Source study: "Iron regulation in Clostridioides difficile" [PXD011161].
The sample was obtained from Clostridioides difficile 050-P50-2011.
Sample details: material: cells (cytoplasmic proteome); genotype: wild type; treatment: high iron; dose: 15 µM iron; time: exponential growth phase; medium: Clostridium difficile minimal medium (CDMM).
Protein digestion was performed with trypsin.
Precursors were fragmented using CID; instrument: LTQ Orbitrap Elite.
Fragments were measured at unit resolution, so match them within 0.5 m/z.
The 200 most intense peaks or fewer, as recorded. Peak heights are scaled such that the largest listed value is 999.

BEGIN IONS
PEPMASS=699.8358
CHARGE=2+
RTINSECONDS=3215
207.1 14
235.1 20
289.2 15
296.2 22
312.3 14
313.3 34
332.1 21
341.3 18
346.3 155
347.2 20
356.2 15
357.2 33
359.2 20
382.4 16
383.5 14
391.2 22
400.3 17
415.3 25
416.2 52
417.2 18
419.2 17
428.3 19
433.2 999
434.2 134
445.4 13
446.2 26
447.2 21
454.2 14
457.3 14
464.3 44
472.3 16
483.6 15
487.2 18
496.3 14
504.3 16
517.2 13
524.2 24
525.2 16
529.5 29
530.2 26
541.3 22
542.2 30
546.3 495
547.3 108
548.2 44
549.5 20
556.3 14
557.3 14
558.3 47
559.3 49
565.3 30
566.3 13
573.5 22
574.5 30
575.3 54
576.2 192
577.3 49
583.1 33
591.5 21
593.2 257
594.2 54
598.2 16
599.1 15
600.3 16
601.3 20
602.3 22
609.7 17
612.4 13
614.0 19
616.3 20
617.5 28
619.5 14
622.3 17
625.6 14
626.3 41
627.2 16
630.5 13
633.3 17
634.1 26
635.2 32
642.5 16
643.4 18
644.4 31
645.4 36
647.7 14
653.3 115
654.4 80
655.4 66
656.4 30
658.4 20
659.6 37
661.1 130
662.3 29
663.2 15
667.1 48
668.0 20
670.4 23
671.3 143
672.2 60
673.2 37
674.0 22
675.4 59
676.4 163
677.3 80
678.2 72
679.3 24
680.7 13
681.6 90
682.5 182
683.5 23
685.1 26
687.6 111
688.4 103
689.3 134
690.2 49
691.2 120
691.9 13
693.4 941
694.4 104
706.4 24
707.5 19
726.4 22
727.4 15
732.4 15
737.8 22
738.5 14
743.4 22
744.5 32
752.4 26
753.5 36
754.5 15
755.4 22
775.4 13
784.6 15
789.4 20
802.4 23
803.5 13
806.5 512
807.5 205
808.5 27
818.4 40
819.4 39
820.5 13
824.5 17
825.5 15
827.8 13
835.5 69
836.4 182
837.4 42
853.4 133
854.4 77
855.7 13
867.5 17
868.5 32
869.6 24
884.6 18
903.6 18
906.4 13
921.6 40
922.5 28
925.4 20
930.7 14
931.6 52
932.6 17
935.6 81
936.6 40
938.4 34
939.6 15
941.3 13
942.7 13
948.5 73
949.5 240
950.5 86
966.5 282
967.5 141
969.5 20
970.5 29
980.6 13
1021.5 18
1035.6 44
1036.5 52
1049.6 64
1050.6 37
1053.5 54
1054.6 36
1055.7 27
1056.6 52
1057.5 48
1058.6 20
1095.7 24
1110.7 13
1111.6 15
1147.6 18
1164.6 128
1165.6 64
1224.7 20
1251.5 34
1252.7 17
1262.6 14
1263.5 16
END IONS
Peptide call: FSDNEIFISGNR
Probability correct: 0.99
Not ruled out: none found
Modified residues: none
Monoisotopic mass: 1397.6575 Da
Observed mass: 1397.657 Da
Labelled peaks: y4 at 433.2, y6 at 693.4, y7 at 806.5, y5 at 546.3, b8 at 966.5, b5 at 593.2, b8-17 at 949.5, y7 M+1 at 807.5, b5-17 at 576.2, b7-17 at 836.4, y6-17 at 676.4, y3 at 346.3, b8 M+1 at 967.5, b6-17 at 689.3, y4 M+1 at 434.2, b7 at 853.4, y10 at 1164.6, precursor-18^2 at 691.2, y5 M+1 at 547.3, y6 M+1 at 694.4, b8-17 M+1 at 950.5, y8 at 935.6, y6-17 M+1 at 677.3, b7 M+1 at 854.4, b8-18 at 948.5, b7-18 at 835.5, y10 M+1 at 1165.6, y9 at 1049.6, y6-18 at 675.4, b5 M+1 at 594.2, b5-18 at 575.3, b9 at 1053.5, b9-17 at 1036.5, y4-17 at 416.2, b5-17 M+1 at 577.3, b6-17 M+1 at 690.2, b4 at 464.3, b9-18 at 1035.6, b7-17 M+1 at 837.4, y8 M+1 at 936.6, y9 M+1 at 1050.6, b9 M+1 at 1054.6, y11 at 1251.5, a5 at 565.3, b4-18 at 446.2, b6 at 706.4, b3-18 at 332.1, y7-17 at 789.4, y4-17 M+1 at 417.2, y11 M+1 at 1252.7